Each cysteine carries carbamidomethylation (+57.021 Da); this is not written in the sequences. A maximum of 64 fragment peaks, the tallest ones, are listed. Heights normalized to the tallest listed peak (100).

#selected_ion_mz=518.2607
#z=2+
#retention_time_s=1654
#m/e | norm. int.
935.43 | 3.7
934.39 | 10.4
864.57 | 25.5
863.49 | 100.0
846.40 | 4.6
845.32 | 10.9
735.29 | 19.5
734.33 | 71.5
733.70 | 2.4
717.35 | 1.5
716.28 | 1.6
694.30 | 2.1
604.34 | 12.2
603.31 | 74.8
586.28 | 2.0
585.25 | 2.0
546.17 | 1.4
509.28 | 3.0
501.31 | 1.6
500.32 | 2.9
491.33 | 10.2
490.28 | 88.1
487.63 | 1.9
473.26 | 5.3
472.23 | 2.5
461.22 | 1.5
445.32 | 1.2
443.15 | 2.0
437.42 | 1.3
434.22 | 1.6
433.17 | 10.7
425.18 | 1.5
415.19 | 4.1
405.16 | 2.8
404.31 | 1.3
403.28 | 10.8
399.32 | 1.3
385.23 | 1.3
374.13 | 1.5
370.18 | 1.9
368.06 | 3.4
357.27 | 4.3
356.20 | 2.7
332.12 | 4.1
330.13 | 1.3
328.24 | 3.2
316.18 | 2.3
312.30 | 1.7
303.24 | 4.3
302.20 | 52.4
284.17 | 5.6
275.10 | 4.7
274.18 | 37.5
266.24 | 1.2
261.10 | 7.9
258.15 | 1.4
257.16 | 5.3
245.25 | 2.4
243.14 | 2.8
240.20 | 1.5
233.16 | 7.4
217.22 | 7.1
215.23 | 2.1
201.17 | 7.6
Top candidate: TAEMISEVR (prob. 0.99)
Modifications: none
Chemical formula: C42H74N12O16S
Calculated mass: 1034.5066 Da
Bonds covered: 6 of 8
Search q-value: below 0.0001
Protein match: 4-hydroxy-tetrahydrodipicolinate reductase (dapB, P42976)
Taxon: Bacillus subtilis
Residues the ladder does not order: E7-R9
Explained peaks: 257.16: y2-17 | 274.18: y2 or a3 | 284.17: b3-18 | 302.20: b3 | 403.28: y3 | 404.31: y3 13C | 405.16: a4 | 415.19: b4-18 | 433.17: b4 | 434.22: b4 13C | 472.23: y4-18 | 473.26: y4-17 | 490.28: y4 | 491.33: y4 13C | 509.28: prec-18(2+) | 586.28: y5-17 | 603.31: y5 | 604.34: y5 13C | 734.33: y6 | 735.29: y6 13C | 845.32: y7-18 | 863.49: y7 | 864.57: y7 13C | 934.39: y8 | 935.43: y8 13C

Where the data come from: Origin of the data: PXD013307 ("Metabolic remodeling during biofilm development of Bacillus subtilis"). Origin (species): Bacillus subtilis subsp. subtilis NCIB 3610 = ATCC 6051 = DSM 10. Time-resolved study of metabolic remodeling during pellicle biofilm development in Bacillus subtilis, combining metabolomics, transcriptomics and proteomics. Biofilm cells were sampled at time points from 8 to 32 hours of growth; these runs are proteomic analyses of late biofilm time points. The sample: strain: NCIB 3610; material: pellicle biofilm cells; time: 32 h. The peptides come from proteins digested with trypsin. Fragmented using HCD. Fragment tolerance: 0.5 m/z.